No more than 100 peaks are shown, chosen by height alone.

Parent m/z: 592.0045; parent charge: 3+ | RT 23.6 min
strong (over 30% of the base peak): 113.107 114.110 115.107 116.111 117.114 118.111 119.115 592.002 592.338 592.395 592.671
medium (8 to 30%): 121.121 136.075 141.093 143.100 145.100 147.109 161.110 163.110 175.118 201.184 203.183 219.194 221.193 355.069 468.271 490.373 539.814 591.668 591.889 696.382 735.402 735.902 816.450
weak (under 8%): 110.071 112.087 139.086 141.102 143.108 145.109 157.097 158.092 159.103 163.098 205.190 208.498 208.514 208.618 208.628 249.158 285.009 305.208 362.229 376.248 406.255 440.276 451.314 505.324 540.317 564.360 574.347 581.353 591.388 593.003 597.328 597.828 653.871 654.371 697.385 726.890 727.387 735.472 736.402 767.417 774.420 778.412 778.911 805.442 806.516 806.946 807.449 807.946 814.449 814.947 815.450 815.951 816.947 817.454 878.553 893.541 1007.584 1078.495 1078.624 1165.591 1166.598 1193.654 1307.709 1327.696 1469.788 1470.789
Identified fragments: 175.118: y1 +R, 735.472: y4 +GAK(itraq8), 806.516: y5 +A, 893.541: y6 +S, 1007.584: y7 +N, 1078.624: y8 +A, 539.814: y8^2+, 1193.654: y9 +D, 597.328: y9^2+, 653.871: y10^2+ +L, 468.271: b1 +(itraq8)-Y, 581.353: b2 +L, 696.382: b3 +D, 767.417: b4 +A, 158.092: y1-NH3, 440.276: a1, 592.002: precursor^3+, 112.087: immonium R-NH3, 136.075: immonium Y, 305.208: cleaved tag, 113.107: tag reporter, 114.110: tag reporter, 115.107: tag reporter, 116.111: tag reporter, 117.114: tag reporter, 118.111: tag reporter, 119.115: tag reporter, 121.121: tag reporter, 540.317: y8^2+ isotope, 592.338: precursor^3+ isotope, 592.671: precursor^3+ 2nd isotope, 593.003: precursor^3+ 3rd isotope, 597.828: y9^2+ isotope, 654.371: y10^2+ isotope, 697.385: b3 isotope
Interpretation: (itraq8)-YLDANSAGAK(itraq8)R (almost certain)
Modifications: an iTRAQ 8-plex tag on the N-terminus and an iTRAQ 8-plex tag on K10 | Molecular formula: C63[13C]14H128N22[15N]2O23 | Calculated monoisotopic mass: 1772.9995 Da | Error: -4.4 ppm | Bond coverage: 8 of 10 | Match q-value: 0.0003 | Observed mass: 1772.992 Da

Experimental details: Organism: Triticum aestivum. Conditions of this sample: strain: near-isogenic line pair qDSI.4B.1-8; material: flag leaf; time: 7 days after anthesis; fraction: 8. Proteins were cut into peptides with trypsin. The instrument used was Q Exactive HF.